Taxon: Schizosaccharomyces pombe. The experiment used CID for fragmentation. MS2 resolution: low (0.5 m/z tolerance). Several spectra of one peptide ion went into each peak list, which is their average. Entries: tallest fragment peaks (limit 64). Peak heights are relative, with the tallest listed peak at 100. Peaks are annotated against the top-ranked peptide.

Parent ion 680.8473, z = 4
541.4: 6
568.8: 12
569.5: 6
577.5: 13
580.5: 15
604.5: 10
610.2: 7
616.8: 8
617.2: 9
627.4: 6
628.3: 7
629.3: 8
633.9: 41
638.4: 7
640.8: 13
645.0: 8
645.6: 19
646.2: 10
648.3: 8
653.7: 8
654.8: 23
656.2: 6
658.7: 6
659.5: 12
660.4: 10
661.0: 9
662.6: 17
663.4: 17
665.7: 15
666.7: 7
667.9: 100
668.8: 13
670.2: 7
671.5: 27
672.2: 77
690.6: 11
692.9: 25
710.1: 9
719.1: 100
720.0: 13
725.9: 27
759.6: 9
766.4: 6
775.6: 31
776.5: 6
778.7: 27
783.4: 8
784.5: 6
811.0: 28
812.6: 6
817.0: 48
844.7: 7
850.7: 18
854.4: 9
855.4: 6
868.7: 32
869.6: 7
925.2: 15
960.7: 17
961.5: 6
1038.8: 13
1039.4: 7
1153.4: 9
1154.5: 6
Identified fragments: y14++ 719.1 | y25+++ 817.0 | b14-H2O++ 633.9 | y17++ 868.7 | y15++ 775.6 | y16++ 811.0 | y22+++ 725.9 | b15++ 671.5 | y24+++ 778.7 | y21+++ 692.9 | y26+++ 850.7 | y19++ 960.7 | y18++ 925.2 | y21++ 1038.8 | y10++ 568.8 | y13++ 690.6 | y11++ 604.5 | b10-H2O+ 854.4 | y18+++ or a7+ 617.2 | y23+++ 759.6 | b9-H2O+ 783.4 | b7-NH3+ 628.3
Suggested sequence: NGTDGTVGVAIDAIGATAHPHTM[Oxidation]LGVTK, 99%
From protein: Phospho-2-dehydro-3-deoxyheptonate aldolase, tyrosine-inhibited (aro4, Q9UT09)
Residues: 199-226
Order taken from the database: N1-G2, G8-V9, A16-T17, H19-K28